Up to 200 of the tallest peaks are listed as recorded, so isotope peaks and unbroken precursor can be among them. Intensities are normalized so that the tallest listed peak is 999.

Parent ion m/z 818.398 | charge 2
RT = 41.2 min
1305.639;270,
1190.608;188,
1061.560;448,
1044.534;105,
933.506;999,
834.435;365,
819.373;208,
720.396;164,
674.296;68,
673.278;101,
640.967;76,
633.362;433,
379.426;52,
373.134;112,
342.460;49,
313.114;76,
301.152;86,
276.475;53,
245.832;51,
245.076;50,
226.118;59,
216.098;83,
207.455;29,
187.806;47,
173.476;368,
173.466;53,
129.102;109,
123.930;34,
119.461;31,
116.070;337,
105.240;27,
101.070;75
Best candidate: KVYELSNVQEDSQP - 99%
Elemental formula: C70H110N18O27
Share of listed intensity explained: 72%
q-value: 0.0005
Taxon: Homo sapiens
Observed mass: 1634.781 Da
Order not shown by the fragments: K1-L5, S12-Q13
Assignments: 116.070 is y1, 633.362 is b5, 720.396 is b6, 834.435 is b7, 933.506 is b8, 1061.560 is b9, 1190.608 is b10, 1305.639 is b11, 226.118 is y2-H2O, 1044.534 is b9-NH3, 216.098 is internal SQ, 245.076 is internal ED, 301.152 is internal SNV, 373.134 is internal QED, 101.070 is imm. Q

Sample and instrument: The sample was taken from Homo sapiens. Experimental condition: material: B lymphoblastoid cells (EBV-transformed), HLA-DQ8 immunopurified peptides; extract: anti-HLA-DQ immunoaffinity, acid elution. The spectra come from peptides that were not subjected to protease digestion. For these measurements the instrument was Orbitrap Fusion.